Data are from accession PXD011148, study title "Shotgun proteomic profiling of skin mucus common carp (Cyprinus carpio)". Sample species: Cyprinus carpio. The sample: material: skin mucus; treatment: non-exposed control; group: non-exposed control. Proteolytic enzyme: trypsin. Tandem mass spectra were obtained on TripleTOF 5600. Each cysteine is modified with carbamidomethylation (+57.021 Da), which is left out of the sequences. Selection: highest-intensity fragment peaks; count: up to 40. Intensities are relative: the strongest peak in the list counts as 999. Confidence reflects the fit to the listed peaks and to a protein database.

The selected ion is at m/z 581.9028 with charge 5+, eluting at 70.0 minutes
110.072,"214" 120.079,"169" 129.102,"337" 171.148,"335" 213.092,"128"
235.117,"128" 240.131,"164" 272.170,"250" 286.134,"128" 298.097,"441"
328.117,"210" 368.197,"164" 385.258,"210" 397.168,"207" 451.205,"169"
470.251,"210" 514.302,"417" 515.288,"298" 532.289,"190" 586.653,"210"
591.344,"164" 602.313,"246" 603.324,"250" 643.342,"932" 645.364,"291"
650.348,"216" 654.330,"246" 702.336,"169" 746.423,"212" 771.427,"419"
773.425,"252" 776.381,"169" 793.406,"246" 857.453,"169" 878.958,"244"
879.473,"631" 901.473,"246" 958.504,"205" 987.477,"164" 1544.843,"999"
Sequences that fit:
1. VVCHPSLLQDPDVREFLEKEELPR [high]
Molecular formula: C128H205N35O40S; Calculated monoisotopic mass: 2904.4804 Da; Precursor error: -0.9 ppm; Explained intensity: 49%; Precursor neutral mass: 2904.478 Da
Labelled peaks:
110.072 → immonium H
120.079 → immonium F
171.148 → a2
235.117 → internal HP
272.170 → y2
298.097 → internal CH
385.258 → y3
397.168 → internal VCH
514.302 → y4
532.289 → internal VREF
643.342 → y5
771.427 → y6
793.406 → b7
878.958 → y14^2+
1544.843 → y12